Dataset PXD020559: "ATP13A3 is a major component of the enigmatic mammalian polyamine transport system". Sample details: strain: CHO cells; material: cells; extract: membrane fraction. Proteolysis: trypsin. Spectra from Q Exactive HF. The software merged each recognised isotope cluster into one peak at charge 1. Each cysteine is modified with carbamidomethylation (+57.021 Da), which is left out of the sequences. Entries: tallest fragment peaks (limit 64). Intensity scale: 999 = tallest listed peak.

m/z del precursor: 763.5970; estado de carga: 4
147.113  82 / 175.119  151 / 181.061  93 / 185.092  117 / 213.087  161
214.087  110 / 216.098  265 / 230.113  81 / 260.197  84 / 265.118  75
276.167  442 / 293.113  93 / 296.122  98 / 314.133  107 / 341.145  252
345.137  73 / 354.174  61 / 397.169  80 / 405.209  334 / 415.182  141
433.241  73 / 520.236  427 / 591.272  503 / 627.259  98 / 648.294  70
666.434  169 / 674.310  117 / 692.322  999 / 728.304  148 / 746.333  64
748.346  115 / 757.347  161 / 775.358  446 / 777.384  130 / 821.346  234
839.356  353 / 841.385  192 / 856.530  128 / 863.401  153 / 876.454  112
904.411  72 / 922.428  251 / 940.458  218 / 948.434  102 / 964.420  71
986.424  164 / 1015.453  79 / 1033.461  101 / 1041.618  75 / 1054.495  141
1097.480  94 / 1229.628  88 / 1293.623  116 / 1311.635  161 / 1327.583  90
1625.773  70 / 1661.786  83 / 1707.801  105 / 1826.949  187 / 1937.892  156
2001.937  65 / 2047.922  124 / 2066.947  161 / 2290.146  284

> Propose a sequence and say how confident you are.
SQEM[+15.9949]VHLVNKEPSETPDQFM[+15.9949]TADETR
Match confidence: 0.98

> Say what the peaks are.
175.119 → y_1
185.092 → internal PS
213.087 → internal PD
216.098 → b_2
276.167 → y_2
296.122 → internal EPS-H2O
314.133 → internal EPS
341.145 → internal PDQ
345.137 → b_3
405.209 → y_3
415.182 → internal PSET
520.236 → y_4
591.272 → y_5
627.259 → internal PSETPD
674.310 → y_6-H2O
692.322 → y_6
728.304 → b_6
775.358 → y_20^3
777.384 → b_7-CH4SO
821.346 → y_7-H2O
839.356 → y_7
841.385 → b_7
863.401 → b_15^2
876.454 → b_8-CH4SO
922.428 → y_8-CH4SO
940.458 → b_8
986.424 → y_8
1054.495 → b_9
1097.480 → y_19-NH3^2
1293.623 → b_11-H2O
1311.635 → b_11
1707.801 → b_15-H2O
1937.892 → b_17
2001.937 → b_18-CH4SO
2047.922 → b_18-H2O